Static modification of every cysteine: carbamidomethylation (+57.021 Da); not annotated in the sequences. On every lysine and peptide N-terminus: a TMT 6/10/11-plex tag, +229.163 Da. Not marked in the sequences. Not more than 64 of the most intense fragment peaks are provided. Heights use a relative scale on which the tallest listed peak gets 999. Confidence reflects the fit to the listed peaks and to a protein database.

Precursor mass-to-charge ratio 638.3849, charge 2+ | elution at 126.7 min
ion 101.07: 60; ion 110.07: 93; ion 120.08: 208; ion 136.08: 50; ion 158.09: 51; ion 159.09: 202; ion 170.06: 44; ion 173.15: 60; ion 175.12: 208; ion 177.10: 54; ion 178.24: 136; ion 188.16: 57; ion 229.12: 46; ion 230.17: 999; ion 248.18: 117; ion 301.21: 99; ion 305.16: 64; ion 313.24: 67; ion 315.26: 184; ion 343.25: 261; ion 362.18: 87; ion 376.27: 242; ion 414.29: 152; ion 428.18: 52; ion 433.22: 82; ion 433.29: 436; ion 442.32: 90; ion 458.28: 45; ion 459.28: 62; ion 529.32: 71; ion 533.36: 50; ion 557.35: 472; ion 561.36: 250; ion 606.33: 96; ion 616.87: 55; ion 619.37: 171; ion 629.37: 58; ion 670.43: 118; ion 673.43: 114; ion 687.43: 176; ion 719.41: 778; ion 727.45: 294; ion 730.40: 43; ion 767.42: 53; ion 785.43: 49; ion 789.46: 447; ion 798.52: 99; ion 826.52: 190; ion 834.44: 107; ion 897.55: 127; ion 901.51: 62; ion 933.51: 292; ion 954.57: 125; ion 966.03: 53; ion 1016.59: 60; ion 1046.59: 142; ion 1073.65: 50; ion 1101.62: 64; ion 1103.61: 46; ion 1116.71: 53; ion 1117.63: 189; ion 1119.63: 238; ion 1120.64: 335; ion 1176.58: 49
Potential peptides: {"LVDIGVAGFR": "firm"}
PTMs: only the fixed ones | Elemental formula: C56[13C]4H99N14[15N]O15 | Calculated monoisotopic mass: 1274.7550 Da | Mass error: +0.2 ppm | Bonds covered: 9 of 9 | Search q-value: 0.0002
Peak labels: Imm-F (120.08) | y(1)-NH3 (158.09) | y(1) (175.12) | whole tag (230.17) | y(2)-NH3 (305.16) | a(1) (315.26) | b(1) (343.25) | y(3)-NH3 (362.18) | y(4)-NH3 (433.22) | b(2) (442.32) | b(3) (557.35) | y(6) (606.33) | precursor-H2O++ (629.37) | b(4) (670.43) | y(7) (719.41) | b(5) (727.45) | b(6) (826.52) | y(8) (834.44) | b(7) (897.55) | y(9) (933.51) | b(8) (954.57)

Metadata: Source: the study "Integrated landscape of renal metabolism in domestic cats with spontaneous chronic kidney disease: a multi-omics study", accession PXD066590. This one is from Felis catus. Experimental condition: material: kidney medulla. Enzymatic digestion was performed using trypsin. The instrument used was Orbitrap Fusion Lumos.